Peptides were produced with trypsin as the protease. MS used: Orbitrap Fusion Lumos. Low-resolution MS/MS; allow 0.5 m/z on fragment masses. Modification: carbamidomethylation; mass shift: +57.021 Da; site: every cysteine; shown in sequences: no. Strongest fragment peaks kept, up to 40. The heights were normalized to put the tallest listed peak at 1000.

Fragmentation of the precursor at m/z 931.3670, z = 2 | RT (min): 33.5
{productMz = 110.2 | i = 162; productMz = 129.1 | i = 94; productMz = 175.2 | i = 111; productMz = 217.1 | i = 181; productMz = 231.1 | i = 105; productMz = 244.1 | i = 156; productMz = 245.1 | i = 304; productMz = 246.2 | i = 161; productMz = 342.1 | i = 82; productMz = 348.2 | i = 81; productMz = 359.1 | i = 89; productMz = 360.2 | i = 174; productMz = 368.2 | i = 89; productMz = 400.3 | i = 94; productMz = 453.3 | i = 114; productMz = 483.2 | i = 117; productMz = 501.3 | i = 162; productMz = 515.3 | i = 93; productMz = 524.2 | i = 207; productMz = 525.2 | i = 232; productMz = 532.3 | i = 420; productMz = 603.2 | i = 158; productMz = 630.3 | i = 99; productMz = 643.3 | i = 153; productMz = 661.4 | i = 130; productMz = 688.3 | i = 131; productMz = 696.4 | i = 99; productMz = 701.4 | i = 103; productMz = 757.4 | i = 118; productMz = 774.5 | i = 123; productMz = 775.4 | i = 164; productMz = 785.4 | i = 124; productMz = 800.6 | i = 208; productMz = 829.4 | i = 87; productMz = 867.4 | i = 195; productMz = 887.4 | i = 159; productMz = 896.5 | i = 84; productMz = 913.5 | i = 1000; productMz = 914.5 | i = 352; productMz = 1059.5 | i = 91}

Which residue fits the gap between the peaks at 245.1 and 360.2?
They sit 115.1 apart, and that matches aspartate (D) (residue mass 115.0).

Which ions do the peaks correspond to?
- 110.2: imm(H)
- 217.1: a2
- 245.1: b2
- 342.1: b3-H2O
- 360.2: b3
- 483.2: y4-H2O
- 501.3: y4
- 603.2: b5
- 630.3: y5
- 701.4: y6
- 775.4: a7
- 785.4: b7-H2O
- 800.6: b14++ or y14-H2O++
- 829.4: y7
- 887.4: b8-NH3
- 1059.5: y9

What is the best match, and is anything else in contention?
1. DEDNEAETEKAEHTED (very strong, 99%)

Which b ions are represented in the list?
b2, b3 and b5.

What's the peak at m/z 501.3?
The peak at m/z 501.3 is assigned to y4, which represents the last 4 residues (HTED), charge 1+.

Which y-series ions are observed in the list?
y4, y5, y6, y7 and y9.